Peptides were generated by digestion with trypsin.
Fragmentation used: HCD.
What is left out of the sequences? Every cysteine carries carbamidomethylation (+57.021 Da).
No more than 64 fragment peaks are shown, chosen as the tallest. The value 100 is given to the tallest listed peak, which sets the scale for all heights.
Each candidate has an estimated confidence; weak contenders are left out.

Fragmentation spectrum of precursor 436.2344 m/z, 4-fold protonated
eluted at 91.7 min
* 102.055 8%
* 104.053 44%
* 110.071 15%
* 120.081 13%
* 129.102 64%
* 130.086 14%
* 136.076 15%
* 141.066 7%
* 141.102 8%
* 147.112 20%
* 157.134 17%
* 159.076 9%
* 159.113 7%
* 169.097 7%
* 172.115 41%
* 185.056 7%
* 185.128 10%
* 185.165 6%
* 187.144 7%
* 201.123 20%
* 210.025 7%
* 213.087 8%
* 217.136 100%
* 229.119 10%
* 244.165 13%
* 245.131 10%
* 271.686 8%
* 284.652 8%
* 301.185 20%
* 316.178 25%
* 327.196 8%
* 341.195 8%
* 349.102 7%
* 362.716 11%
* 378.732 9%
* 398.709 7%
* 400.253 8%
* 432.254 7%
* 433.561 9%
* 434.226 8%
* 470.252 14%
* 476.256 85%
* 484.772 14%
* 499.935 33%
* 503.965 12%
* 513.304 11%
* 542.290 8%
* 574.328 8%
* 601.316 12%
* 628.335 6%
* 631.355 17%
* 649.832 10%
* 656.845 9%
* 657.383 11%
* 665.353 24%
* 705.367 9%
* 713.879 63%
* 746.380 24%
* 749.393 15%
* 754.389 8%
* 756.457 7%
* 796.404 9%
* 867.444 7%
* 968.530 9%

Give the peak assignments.
y1 (147.112), y3 (432.254), y5 (631.355), y5^2+ (316.178), y6 (746.380), y9^2+ (601.316), y10^2+ (665.353), y11^2+ (713.879), y11^3+ (476.256), y12^2+ (749.393), y12^3+ (499.935), b2 (245.131), y1-H2O (129.102), y1-NH3 (130.086), y10-NH3^2+ (656.845), y11-NH3^2+ (705.367), a2 (217.136), internal AP-CO (141.102), internal IA-CO (157.134), internal AP (169.097), internal IA (185.128), internal ID-CO (201.123), internal ID (229.119), internal PQRWID (796.404), E immonium (102.055), M immonium (104.053)

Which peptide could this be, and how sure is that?
MIAPQRWIDAQREK (high)

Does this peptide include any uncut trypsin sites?
2 (after R6 and R12).

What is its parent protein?
Mitochondrial inner membrane m-AAA protease component paraplegin (SPG7, Q9UQ90), residues 757 to 770.